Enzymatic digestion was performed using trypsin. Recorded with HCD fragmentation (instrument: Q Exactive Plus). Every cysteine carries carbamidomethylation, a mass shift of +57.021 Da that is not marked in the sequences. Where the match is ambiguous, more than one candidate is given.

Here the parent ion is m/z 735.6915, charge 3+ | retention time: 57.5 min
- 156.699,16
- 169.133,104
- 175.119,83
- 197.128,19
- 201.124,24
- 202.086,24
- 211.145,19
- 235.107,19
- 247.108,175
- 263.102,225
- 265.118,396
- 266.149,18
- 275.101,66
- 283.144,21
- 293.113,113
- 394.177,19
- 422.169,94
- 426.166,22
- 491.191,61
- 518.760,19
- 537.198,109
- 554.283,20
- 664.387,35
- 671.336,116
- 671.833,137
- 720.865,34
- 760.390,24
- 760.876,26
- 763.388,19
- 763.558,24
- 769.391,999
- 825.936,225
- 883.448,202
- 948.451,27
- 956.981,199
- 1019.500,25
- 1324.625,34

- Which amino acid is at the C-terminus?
  Arginine, i.e. R.

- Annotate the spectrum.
  * 175.119 = y1 +R
* 664.387 = y5
* 518.760 = y9(2+)
* 554.283 = y10(2+) +A
* 671.336 = y12(2+) +SF
* 720.865 = y13(2+) +V
* 769.391 = y14(2+) +P
* 825.936 = y15(2+) +L
* 883.448 = y16(2+) +D
* 956.981 = y17(2+) +F
* 293.113 = b2 +EY
* 948.451 = y8-NH3
* 1019.500 = y9-NH3
* 1324.625 = y12-NH3
* 760.390 = y14-H2O(2+)
* 760.876 = y14-NH3(2+)
* 275.101 = b2-H2O
* 422.169 = b3-H2O
* 537.198 = b4-H2O
* 265.118 = a2
* 169.133 = internal PV-CO
* 197.128 = internal PV
* 211.145 = internal LP
* 235.107 = internal SF
* 263.102 = internal FD
* 426.166 = internal YFD
* 671.833 = y12(2+) isotope

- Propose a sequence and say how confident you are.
  EYFDLPVSFAAGEDRVYAR
ID confidence: 0.99
Could also be: none

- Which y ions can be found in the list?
  y1, y5, y9, y10, y12, y13, y14, y15, y16 and y17.

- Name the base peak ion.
  The peak at m/z 769.391 belongs to y14(2+), i.e. the last 14 residues (PVSFAAGEDRVYAR), charge 2+.